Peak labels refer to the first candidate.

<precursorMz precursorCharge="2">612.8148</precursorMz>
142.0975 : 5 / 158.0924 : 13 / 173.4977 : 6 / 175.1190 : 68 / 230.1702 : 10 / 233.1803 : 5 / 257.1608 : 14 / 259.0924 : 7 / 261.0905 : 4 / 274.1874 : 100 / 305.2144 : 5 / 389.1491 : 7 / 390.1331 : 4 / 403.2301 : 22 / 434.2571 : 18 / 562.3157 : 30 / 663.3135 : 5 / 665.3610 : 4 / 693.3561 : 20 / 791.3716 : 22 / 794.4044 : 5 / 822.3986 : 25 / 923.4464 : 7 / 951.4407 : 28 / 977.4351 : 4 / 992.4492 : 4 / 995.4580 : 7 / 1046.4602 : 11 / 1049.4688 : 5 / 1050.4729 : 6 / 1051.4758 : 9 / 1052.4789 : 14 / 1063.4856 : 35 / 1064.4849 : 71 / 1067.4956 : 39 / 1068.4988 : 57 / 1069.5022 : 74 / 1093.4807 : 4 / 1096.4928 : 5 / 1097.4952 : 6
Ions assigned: {"y1 +R": 175.1190, "y2 +V": 274.1874, "y3 +E": 403.2301, "y5 +ME": 663.3135, "y6 +Q": 791.3716, "b1 +[TMTpro]-E": 434.2571, "b2 +Q": 562.3157, "b3 +M": 693.3561, "b4 +E": 822.3986, "b5 +E": 951.4407, "y1-17": 158.0924, "y2-17": 257.1608, "a3": 665.3610, "a4": 794.4044, "a5": 923.4464, "EE internal": 259.0924, "ME internal": 261.0905, "QME internal": 389.1491, "MEE internal": 390.1331, "whole tag": 305.2144}
Proposed peptides: {"[TMTpro]-EQMEEVR": "almost certain"}
Backbone bonds with an ion: 6 of 6
Observed mass: 1223.615 Da
Order taken from the database: none

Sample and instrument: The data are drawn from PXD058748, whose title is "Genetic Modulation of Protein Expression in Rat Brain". Sample species: Rattus norvegicus. Sample conditions: material: whole brain. Protease used: trypsin. Which instrument and fragmentation? Orbitrap Fusion and HCD.